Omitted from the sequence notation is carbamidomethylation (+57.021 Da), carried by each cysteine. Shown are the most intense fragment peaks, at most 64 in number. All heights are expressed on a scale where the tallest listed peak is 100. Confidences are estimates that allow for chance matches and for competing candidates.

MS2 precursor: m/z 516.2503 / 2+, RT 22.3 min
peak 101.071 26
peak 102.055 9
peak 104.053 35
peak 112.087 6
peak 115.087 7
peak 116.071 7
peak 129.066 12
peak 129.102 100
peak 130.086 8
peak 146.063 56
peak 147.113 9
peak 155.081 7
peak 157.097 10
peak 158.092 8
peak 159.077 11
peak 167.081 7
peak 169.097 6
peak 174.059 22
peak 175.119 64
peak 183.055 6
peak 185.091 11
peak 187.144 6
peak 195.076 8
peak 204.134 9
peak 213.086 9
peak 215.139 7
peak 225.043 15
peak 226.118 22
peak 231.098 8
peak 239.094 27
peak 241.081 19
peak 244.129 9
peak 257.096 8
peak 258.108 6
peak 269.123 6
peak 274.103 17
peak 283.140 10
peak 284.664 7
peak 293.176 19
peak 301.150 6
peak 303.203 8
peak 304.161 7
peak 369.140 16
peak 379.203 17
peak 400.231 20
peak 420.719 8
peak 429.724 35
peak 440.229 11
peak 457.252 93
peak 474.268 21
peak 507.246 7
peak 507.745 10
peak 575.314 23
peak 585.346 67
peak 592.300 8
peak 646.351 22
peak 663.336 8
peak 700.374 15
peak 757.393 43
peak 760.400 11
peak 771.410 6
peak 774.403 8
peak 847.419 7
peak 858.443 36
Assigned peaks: 101.071 [imm Q] | 104.053 [imm M] | 112.087 [imm R-NH3] | 146.063 [a_1] | 155.081 [int GP] | 158.092 [y_1-NH3] | 159.077 [int TG] | 174.059 [b_1] | 175.119 [y_1] | 226.118 [int PQ] | 244.129 [int DK] | 257.096 [b_2-H2O] | 274.103 [int TGD] | 283.140 [int GPQ] | 284.664 [y_5-NH3^2+] | 293.176 [y_5^2+] | 301.150 [int GDK] | 379.203 [y_7^2+] | 400.231 [y_3] | 420.719 [y_8-H2O^2+] | 429.724 [y_8^2+] | 440.229 [y_4-NH3] | 457.252 [y_4] | 507.246 [precursor-H2O^2+] | 585.346 [y_5] | 700.374 [y_6] | 757.393 [y_7] | 858.443 [y_8]
Peptide call: (+42.01)-MTGDKGPQR 99%
Molecular formula: C41H70N14O15S
Calculated mass: 1030.4866 Da
Precursor error: -0.5 ppm
Intensity explained: 59%
Cleavages seen: 7 of 8
Species: Homo sapiens
Order not fixed by the main ion series: P7-Q8

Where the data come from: The sample analysed here came from Homo sapiens. Digest: trypsin. The data were collected using HCD fragmentation.